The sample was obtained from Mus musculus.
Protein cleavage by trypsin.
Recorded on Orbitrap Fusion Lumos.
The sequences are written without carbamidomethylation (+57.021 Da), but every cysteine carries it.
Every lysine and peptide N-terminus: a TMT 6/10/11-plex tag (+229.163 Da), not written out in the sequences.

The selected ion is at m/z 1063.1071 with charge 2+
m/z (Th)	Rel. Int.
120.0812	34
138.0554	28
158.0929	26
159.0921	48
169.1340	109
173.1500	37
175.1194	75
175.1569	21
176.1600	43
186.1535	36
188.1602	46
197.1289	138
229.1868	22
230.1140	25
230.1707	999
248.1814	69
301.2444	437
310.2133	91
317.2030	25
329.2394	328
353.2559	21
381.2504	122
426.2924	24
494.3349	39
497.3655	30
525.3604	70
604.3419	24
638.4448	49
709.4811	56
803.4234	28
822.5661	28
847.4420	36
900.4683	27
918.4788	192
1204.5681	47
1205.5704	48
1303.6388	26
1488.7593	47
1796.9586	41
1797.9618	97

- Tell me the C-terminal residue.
  Arginine, i.e. R.

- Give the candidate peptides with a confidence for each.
  VPVIALVGNDAGWTQISR
Assignment confidence: very high, 99%
Alternatives: none in contention

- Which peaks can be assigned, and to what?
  {"intact tag": 230.1707, "a1+": 301.2444, "b1+": 329.2394, "y8+": 918.4788, "int PV": 197.1289, "int PVIA": 381.2504, "int PV-CO": 169.1340, "int PVI": 310.2133, "y1+": 175.1194, "b3+": 525.3604, "b5+": 709.4811, "b4+": 638.4448, "Imm-W": 159.0921, "y11+ isotope": 1205.5704, "y11+": 1204.5681, "y17+": 1796.9586, "int PVIAL": 494.3349, "y7+": 847.4420, "a3+": 497.3655, "b6+": 822.5661, "y8-H2O+": 900.4683, "y1-NH3+": 158.0929, "y12+": 1303.6388, "int TQ": 230.1140, "b2+": 426.2924, "y5+": 604.3419}

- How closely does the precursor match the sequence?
  Calculated m/z: 1063.1020; error: +4.8 ppm.